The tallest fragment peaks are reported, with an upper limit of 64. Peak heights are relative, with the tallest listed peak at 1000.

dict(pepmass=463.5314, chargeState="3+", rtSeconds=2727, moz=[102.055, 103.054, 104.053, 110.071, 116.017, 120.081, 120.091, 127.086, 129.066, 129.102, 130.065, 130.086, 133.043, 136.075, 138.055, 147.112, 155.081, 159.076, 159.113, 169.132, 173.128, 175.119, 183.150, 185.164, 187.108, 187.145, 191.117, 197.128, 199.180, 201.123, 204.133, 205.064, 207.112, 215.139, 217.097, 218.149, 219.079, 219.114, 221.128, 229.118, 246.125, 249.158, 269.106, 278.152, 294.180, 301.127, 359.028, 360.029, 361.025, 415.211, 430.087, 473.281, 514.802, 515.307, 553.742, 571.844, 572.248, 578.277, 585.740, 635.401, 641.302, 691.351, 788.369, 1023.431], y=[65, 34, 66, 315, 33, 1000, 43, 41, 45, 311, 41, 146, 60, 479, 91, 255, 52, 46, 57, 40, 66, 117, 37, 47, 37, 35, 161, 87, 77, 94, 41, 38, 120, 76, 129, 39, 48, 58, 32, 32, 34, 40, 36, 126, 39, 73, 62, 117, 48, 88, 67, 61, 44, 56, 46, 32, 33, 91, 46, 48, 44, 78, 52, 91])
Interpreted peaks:
m/z 147.112: y(1)
m/z 278.152: y(2)
m/z 415.211: y(3)
m/z 578.277: y(4)
m/z 691.351: y(5)
m/z 1023.431: y(8)
m/z 585.740: y(9)^2
m/z 219.114: b(2)
m/z 129.102: y(1)-H2O
m/z 130.086: y(1)-NH3
m/z 553.742: y(9)-CH4SO^2
m/z 191.117: a(2)
m/z 205.064: internal M(+15.99)G
m/z 219.079: internal AM(+15.99)
m/z 269.106: internal HM
m/z 301.127: internal YH
m/z 104.053: M immonium
m/z 110.071: H immonium
m/z 120.081: F immonium
m/z 133.043: C(cam) immonium
m/z 136.075: Y immonium
Proposed peptides:
- FAM(+15.99)GDC(+57.02)LYHMK, confident, 99%
Precursor error: +0.1 ppm; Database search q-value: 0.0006; Observed mass: 1387.572 Da

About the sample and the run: Protease used: trypsin. Precursors were fragmented using HCD; instrument: Q Exactive HF-X.